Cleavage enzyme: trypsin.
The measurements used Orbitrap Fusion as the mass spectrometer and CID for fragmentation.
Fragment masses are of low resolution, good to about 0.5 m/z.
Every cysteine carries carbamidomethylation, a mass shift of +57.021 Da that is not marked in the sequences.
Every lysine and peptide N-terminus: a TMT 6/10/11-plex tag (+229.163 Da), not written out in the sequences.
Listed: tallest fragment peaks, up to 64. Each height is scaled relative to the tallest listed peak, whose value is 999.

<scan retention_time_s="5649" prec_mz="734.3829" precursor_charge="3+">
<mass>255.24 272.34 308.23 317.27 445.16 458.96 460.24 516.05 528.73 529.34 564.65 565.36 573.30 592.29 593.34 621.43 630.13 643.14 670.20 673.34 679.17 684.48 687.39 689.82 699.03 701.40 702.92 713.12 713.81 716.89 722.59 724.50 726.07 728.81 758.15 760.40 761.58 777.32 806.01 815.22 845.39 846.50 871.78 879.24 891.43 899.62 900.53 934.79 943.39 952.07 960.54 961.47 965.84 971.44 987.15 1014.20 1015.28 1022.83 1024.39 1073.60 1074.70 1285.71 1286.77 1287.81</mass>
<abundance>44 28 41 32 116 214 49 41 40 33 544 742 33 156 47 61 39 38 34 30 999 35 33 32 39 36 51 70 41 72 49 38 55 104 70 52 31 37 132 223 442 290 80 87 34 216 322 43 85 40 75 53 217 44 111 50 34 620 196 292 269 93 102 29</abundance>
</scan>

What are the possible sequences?
#1 SQFPARPDIDSANIGMPR: 0.99

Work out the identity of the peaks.
255.24 y2-NH3; 272.34 y2; 317.27 b1; 445.16 b2; 458.96 b6^2+; 460.24 y4; 573.30 y5; 592.29 b3; 593.34 b3 M+1; 621.43 b9^2+; 679.17 b10^2+; 687.39 y6; 722.59 b11^2+; 728.81 prec-H2O^3+; 760.40 b5; 761.58 b5 M+1; 815.22 b13^2+; 845.39 y8; 846.50 y8 M+1; 879.24 y16^2+; 899.62 b6-NH3 or b15^2+; 943.39 y17^2+ or y9-NH3; 960.54 y9; 961.47 y9 M+1; 965.84 b16^2+; 1014.20 b17^2+; 1073.60 y10; 1285.71 y12

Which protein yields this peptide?
Uncharacterized protein (PAPYR_3152, A0ABQ8UT48), residues 136 to 153.

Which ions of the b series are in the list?
b1, b2, b3, b5, b6, b9, b10, b11, b13, b16 and b17.

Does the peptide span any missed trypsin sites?
No missed cleavages.

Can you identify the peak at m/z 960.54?
The ion y9 accounts for m/z 960.54: the last 9 residues (DSANIGMPR), charge 1+.